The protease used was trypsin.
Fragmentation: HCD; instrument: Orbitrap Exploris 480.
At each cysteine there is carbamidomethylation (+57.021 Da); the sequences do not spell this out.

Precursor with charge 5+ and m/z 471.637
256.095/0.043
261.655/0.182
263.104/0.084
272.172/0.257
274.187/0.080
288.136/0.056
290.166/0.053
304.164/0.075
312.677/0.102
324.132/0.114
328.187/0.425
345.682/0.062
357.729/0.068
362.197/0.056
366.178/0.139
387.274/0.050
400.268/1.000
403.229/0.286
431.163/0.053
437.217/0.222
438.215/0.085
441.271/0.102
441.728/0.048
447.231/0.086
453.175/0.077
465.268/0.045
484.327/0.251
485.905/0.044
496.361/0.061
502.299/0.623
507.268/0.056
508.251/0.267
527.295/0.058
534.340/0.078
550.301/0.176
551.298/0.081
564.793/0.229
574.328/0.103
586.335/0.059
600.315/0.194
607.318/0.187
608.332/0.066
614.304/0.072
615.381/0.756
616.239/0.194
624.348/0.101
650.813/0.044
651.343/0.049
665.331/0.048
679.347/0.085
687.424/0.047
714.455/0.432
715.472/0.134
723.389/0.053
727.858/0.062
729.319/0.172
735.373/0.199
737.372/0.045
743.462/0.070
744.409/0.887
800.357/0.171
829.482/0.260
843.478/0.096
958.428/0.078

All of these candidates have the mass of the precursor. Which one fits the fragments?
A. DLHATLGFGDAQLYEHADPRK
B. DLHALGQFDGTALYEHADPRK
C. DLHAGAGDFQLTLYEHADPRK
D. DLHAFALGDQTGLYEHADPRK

Answer B: DLHALGQFDGTALYEHADPRK. Ion types: b and y; matched: 9 for A, 15 for B, 8 for C and 8 for D.

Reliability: 0.99
Fragment assignments: y3 400.268, y5 586.335, y6 723.389, y6^2 362.197, y8^2 508.251, y9^2 564.793, y10^2 600.315, y12^2 679.347, b3 366.178, b4 437.217, b5 550.301, b6 607.318, b6^2 304.164, b7 735.373, b8^2 441.728, y13-18^2 727.858, int. HAD 324.132, int. EHAD 453.175
Probable second peptide in the scan: VVEMPLVR/2 at m/z 471.78, with y2 274.187, b3 328.187, y3 387.274, y4 484.327, y6 744.409, y7 843.478